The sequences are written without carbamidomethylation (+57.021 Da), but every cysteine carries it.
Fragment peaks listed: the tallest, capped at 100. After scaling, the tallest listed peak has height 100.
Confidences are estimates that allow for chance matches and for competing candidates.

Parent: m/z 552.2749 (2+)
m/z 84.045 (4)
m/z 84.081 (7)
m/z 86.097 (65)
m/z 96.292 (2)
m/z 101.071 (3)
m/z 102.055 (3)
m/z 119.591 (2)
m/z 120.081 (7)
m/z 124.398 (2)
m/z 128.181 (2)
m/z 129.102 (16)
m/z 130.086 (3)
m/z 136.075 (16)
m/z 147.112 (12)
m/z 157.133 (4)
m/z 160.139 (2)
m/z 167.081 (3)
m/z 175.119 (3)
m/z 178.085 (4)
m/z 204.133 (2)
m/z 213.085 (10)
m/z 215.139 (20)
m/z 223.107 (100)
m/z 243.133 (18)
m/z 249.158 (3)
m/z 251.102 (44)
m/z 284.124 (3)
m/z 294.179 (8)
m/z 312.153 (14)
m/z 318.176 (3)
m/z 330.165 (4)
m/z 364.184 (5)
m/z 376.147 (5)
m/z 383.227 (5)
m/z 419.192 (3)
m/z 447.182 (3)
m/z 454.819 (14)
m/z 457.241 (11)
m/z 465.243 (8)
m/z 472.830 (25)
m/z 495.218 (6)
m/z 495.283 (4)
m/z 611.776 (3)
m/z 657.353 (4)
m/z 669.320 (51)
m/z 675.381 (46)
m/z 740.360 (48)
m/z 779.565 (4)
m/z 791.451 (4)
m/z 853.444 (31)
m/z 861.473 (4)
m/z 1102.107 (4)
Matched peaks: y1 +K at 147.112, y2 +F at 294.179, y3 +Y at 457.241, y5 +PD at 669.320, y6 +A at 740.360, y7 +I at 853.444, b2 +SY at 251.102, b3 +I at 364.184, y1-H2O at 129.102, y1-NH3 at 130.086, a2 at 223.107, int(PD) at 213.085, int(APD) at 284.124, int(PDY) at 376.147, int(APDY) at 447.182, imm. K-NH3 at 84.081, imm. L/I at 86.097, imm. F at 120.081, imm. Y at 136.075
Top candidate: SYIAPDYFK
Posterior probability: 99%
Modified residues: none | Elemental formula: C54H74N10O15 | Mass error: +1.6 ppm | Intensity explained: 66% | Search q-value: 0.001 | From protein: Uncharacterized protein (GSPATT00022616001, A0E2C7) | Observed mass: 1102.535 Da | Residues the ladder does not order: S1-Y2, P5-D6

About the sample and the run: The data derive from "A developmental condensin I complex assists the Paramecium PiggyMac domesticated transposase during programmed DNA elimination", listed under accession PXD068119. The sample originates from Paramecium tetraurelia. Protein cleavage by trypsin. Measured on timsTOF Pro 2.